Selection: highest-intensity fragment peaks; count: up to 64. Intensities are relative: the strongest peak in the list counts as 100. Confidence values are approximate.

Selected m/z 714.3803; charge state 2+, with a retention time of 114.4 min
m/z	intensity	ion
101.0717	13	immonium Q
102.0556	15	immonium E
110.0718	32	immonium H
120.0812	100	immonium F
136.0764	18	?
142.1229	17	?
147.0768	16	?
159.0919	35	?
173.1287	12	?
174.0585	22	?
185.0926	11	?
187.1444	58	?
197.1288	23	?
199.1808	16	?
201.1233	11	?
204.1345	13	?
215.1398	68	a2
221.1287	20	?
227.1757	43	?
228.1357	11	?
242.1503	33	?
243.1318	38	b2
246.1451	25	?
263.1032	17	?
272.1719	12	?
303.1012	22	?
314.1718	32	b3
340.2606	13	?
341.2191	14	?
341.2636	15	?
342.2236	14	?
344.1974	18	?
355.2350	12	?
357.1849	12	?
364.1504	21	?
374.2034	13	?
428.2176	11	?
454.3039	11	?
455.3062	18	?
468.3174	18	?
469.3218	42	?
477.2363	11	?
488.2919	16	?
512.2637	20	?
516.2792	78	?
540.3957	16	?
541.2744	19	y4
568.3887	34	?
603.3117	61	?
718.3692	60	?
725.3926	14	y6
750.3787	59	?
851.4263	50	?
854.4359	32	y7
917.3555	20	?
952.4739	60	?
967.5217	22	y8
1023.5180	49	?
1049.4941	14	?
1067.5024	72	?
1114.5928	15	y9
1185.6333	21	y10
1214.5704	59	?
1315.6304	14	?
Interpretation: LEAFIEALHQEK (confident, 99%)
Molecular formula: C65H102N16O20
Mass error: +0.3 ppm
Share of listed intensity explained: 24%
Bonds covered: 6 of 11
Protein match: Dynamin-like GTPase OPA1, mitochondrial (OPA1, Q5F499)
Position in protein: 966-977
Protein's organism: Gallus gallus
Precursor neutral mass: 1426.746 Da
Probable co-eluting peptide: LTFDTTFSPNTGK, 2+, precursor 714.85. Ions: y2 204.13, b4 477.24, y5 516.28, y6 603.31, y7 750.38, y8 851.43, y9 952.47, y10 1067.50, y11 1214.57

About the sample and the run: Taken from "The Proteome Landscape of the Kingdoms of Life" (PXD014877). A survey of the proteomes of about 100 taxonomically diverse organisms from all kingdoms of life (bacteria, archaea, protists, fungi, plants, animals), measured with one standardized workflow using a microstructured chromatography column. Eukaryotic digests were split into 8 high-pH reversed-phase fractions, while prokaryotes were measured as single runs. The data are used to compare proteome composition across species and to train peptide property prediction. Sample conditions: organism: Gallus gallus; fraction: high-pH fraction 7. Proteins were digested with trypsin. Fragment spectra were generated by HCD and measured on Q Exactive.